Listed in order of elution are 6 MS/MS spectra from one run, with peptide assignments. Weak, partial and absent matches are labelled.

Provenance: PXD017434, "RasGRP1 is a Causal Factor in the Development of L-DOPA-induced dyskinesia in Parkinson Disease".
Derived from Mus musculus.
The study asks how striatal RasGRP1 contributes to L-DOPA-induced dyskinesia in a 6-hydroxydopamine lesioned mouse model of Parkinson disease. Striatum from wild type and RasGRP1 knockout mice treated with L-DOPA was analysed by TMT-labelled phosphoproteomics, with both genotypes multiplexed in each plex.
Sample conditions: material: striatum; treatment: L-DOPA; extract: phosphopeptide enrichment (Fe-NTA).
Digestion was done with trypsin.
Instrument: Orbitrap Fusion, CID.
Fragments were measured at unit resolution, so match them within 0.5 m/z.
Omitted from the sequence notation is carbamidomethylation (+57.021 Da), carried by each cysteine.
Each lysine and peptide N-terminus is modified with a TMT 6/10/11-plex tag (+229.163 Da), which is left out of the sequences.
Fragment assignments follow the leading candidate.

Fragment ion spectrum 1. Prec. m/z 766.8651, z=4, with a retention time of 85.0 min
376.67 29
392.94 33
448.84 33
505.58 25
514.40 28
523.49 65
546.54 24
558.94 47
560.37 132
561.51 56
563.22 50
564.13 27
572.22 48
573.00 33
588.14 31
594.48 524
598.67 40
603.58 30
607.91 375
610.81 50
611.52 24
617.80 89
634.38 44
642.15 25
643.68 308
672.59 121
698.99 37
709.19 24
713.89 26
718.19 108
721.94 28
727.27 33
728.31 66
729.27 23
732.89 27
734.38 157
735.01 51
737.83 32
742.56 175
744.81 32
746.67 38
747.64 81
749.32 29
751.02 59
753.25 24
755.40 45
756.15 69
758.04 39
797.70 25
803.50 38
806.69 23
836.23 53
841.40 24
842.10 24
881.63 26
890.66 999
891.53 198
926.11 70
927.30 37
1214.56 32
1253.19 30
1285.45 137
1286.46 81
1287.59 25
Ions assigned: y3 +PSK (560.37), y8²⁺ (672.59), y12²⁺ (890.66), y13²⁺ +A (926.11), y13³⁺ (617.80), b5 (755.40), b10 (1214.56), b10²⁺ (607.91), b11 +A (1285.45), b11²⁺ (643.68), b6-H3PO4 (728.31), b13-H2O²⁺ (718.19), b11-H3PO4²⁺ or y12³⁺ (594.48), precursor-H3PO4⁴⁺ (742.56), y3 isotope (561.51), b6-H3PO4 isotope (729.27), b11 isotope (1286.46)
Ranked matches:
1. EGDGS[Phospho]ATTDAAPATS[Phospho]PKAEEPSK (65%)
2. EGDGSAT[Phospho]TDAAPATS[Phospho]PKAEEPSK (20%)
3. EGDGSATT[Phospho]DAAPATS[Phospho]PKAEEPSK (10%)
Taxon: Mus musculus

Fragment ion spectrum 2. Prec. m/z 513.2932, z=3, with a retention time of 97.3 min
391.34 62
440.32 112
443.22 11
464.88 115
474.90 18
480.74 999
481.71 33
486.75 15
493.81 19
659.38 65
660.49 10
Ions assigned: y3 +PWK (659.38), y5²⁺ +IR (464.88), b6²⁺ (440.32), b6-H3PO4²⁺ (391.34), precursor-H3PO4³⁺ (480.74), y3 isotope (660.49)
Ranked matches:
1. VGGS[Phospho]IRPWK (90%)
Calculated mass: 1536.8583 Da
Backbone bonds with an ion: 2 of 8
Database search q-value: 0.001
Taxon: Mus musculus
Order taken from the database: V1-S4, I5-R6, P7-K9

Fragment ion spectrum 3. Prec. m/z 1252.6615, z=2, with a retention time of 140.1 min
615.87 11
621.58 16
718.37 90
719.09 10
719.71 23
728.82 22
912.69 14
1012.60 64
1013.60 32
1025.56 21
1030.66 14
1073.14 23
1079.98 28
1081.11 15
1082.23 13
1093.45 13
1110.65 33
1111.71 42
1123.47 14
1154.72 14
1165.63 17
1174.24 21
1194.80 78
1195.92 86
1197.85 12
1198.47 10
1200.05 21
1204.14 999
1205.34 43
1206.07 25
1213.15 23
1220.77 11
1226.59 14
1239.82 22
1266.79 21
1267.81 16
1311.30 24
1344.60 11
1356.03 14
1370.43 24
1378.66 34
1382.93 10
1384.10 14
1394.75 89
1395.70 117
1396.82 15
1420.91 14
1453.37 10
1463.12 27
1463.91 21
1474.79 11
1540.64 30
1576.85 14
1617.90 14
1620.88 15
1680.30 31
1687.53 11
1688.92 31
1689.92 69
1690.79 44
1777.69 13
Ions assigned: y5 (718.37), y8 +PQS[Phospho] (1110.65), b8 (1025.56), b10 +QL (1266.79), b11 +Q (1394.75), y8-H3PO4 (1012.60), b14-H3PO4 (1688.92), precursor-H3PO4²⁺ (1204.14), b10 isotope (1267.81)
Ranked matches:
1. SNSPLPSIQLQPQS[Phospho]PSASK (95%)
Calculated mass: 2503.3089 Da
Backbone bonds with an ion: 4 of 18
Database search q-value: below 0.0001
Taxon: Mus musculus
Order taken from the database: S1-I8, Q9-L10, P12-S14, P15-K19

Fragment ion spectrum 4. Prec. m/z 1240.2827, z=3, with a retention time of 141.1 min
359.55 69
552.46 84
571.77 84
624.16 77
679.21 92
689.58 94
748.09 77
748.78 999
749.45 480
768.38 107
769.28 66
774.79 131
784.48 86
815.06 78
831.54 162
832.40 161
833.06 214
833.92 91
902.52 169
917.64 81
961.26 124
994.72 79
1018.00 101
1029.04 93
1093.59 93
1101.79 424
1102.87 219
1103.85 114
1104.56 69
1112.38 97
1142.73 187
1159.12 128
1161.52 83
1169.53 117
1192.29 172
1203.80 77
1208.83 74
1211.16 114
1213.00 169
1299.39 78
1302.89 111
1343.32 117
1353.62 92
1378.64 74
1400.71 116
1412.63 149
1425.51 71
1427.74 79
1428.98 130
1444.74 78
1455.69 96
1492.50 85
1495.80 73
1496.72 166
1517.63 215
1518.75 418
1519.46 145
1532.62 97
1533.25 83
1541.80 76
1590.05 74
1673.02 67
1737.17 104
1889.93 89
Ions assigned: y9 (831.54), y10 +A (902.52), y17 (1495.80), y17²⁺ (748.78), y23²⁺ (1018.00), y25²⁺ +PA (1101.79), y31²⁺ (1378.64), b21²⁺ (1161.52), b28²⁺ (1444.74), y34-H3PO4²⁺ (1518.75), b5-H3PO4 (768.38), b9-H3PO4 (1104.56), b21-H3PO4²⁺ (1112.38), b32-H2O²⁺ (1590.05), b12 or y33²⁺ (1517.63), b5-H3PO4 isotope (769.28)
Ranked matches:
1. EQVVT[Phospho]PPAASDIPADSPAPAPPGPTGSAGPPGPPGPR (80%)
2. EQVVTPPAAS[Phospho]DIPADSPAPAPPGPTGSAGPPGPPGPR (10%)
Taxon: Mus musculus

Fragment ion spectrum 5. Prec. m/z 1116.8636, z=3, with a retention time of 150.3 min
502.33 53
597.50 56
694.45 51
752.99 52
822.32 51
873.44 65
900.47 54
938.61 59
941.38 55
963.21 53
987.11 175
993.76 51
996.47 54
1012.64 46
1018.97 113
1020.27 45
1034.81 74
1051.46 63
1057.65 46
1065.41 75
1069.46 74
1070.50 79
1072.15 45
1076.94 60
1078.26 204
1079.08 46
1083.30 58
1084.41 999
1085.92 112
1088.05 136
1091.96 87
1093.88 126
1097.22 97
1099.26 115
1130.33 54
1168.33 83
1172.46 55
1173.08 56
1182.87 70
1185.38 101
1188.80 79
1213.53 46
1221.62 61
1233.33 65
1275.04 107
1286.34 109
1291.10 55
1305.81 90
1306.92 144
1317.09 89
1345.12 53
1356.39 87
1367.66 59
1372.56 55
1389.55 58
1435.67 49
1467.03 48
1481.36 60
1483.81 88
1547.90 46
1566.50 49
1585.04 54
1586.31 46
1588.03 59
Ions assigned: y11 (1305.81), y22²⁺ (1286.34), b15²⁺ (987.11), b21²⁺ (1317.09), b26²⁺ (1588.03), y21-H3PO4²⁺ (1173.08), precursor-H3PO4³⁺ (1084.41)
Ranked matches:
1. AVQHLQTISNLS[Phospho]ENQASEEEDELGELR (45%)
2. AVQHLQTIS[Phospho]NLSENQASEEEDELGELR (20%)
3. AVQHLQT[Phospho]ISNLSENQASEEEDELGELR (15%)
4. AVQHLQTISNLSENQAS[Phospho]EEEDELGELR (10%)
Taxon: Mus musculus

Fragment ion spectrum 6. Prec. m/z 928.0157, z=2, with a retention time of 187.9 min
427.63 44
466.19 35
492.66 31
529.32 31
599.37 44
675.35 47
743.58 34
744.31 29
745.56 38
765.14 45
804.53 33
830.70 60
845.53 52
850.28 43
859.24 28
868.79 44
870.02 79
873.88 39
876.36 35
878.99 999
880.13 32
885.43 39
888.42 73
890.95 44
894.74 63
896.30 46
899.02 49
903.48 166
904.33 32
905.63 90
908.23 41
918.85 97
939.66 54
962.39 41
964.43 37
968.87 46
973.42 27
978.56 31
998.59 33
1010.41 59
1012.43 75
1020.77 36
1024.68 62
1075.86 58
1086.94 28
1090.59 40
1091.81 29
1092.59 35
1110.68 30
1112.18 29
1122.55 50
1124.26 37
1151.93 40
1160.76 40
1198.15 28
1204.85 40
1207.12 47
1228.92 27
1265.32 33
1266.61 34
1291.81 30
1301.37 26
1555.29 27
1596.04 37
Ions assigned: y5 (830.70), y7 +LS[Phospho] (1110.68), b3 +DLA (529.32), b5 +TD (745.56), y7-H2O (1092.59), y9-H3PO4 (1228.92), precursor-H3PO4²⁺ (878.99), precursor-H2O²⁺ (918.85)
Ranked matches:
1. DLATDLS[Phospho]LIEVK (50%)
2. anything else (50%)